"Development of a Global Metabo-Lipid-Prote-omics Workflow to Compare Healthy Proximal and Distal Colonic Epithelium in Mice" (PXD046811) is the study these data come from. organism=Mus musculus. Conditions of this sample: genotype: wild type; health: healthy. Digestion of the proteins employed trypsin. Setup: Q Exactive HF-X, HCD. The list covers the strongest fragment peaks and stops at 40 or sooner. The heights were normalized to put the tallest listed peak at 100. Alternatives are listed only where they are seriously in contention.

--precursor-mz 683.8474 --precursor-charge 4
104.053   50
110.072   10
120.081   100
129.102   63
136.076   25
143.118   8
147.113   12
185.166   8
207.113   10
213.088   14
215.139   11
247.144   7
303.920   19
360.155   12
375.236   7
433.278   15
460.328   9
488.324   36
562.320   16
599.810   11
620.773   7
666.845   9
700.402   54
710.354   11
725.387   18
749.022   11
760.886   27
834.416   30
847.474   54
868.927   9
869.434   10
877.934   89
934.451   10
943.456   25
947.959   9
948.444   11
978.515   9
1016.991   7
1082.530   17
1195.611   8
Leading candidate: KFVIPDFMSFTSHIDELYESAKK, 0.99
Calculated monoisotopic mass: 2731.3567 Da | Error: +1.4 ppm | Backbone bonds with an ion: 16 of 22 | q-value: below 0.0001 | Protein: Glutaminase kidney isoform, mitochondrial (Gls, D3Z7P3) | Protein positions: 223-245 | Stretches of unproven order: K1-V3, P5-D6, D15-E16, S20-K22
Interpreted peaks: 104.05 = imm. M, 110.07 = imm. H, 120.08 = imm. F, 129.10 = y(1)-18, 136.08 = imm. Y, 147.11 = y(1), 213.09 = int PD, 247.14 = int FV, 360.16 = int PDF, 375.24 = b(3), 433.28 = y(4), 460.33 = a(4), 488.32 = b(4), 562.32 = y(5), 666.85 = y(11)^2, 700.40 = b(6), 710.35 = y(12)^2, 725.39 = y(6), 749.02 = y(19)^3, 760.89 = y(13)^2, 834.42 = y(14)^2, 847.47 = b(7), 868.93 = y(15)-18^2, 869.43 = y(15)-18^2+i, 877.93 = y(15)^2, 934.45 = y(16)-18^2, 943.46 = y(16)^2, 947.96 = b(16)^2, 978.52 = b(8), 1016.99 = y(17)^2, 1082.53 = y(9), 1195.61 = y(10)